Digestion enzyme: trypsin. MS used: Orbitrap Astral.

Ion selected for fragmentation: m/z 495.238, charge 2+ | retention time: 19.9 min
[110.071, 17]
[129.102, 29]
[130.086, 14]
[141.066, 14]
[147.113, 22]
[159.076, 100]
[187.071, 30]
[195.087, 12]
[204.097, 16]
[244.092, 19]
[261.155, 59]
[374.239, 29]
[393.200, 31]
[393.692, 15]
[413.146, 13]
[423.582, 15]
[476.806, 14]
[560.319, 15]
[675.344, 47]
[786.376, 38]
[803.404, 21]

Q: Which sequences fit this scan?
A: DAQDWLNK
Conf.: 99%

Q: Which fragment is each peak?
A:
y1	147.11
y2	261.16
y3	374.24
y4	560.32
y5	675.34
y6	803.40
b2	187.07
y1-H2O	129.10
y1-NH3	130.09
y6-NH3	786.38
y6-H2O++	393.20
y6-NH3++	393.69
a2	159.08
QD internal	244.09

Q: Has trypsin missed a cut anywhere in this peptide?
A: No missed sites.